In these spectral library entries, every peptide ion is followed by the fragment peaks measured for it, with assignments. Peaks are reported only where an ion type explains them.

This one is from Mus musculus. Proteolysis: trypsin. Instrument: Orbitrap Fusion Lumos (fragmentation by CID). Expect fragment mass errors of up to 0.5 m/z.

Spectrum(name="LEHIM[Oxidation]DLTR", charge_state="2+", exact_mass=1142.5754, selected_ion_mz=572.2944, mass=np.array([380.22,389.29,451.41,493.28,515.64,563.24,651.35,755.35,764.39,765.37,901.48]), rel=np.array([12,10,100,7,7,38,20,11,15,7,14]), assignment=["b3","y3","y7++","b4","y8++","p-H2O++","y5","b6","y6","y6 isotope","y7"])
Posterior probability: 99%

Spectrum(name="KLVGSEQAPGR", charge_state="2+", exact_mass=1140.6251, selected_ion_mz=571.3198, mass=np.array([224.27,242.24,313.27,323.32,329.23,341.28,370.26,398.32,400.24,507.48,511.23,528.29,562.33,614.33,744.40,801.46,802.41,813.52,900.45,901.44,1013.60,1014.53]), rel=np.array([6,14,90,6,16,12,12,24,10,12,8,16,100,6,8,51,27,10,53,30,33,22]), assignment=["b2-H2O","b2","a3","b3-H2O","y3","b3","a4","b4","y4","y10++","y5-NH3","y5","p-H2O++","b6","y7","y8","y8 isotope","b8","y9","y9 isotope","y10","y10 isotope"])
Posterior probability: 99%

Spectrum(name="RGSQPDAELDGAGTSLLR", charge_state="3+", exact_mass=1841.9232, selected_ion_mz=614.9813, mass=np.array([401.25,477.93,488.38,535.30,563.70,589.37,599.38,609.09,628.26,646.41,678.51,695.40,721.71,769.52,774.53,778.49,835.04]), rel=np.array([9,10,13,18,7,13,45,100,33,26,23,10,13,11,8,20,21]), assignment=["y3","b9++","y4","b10++","b11++","y5","b12++","p-H2O+++","b13++","y6","b14++","b7-NH3","b15++","b16-H2O++","y8","b16++","b17++ or y17-H2O++"])
Posterior probability: 99%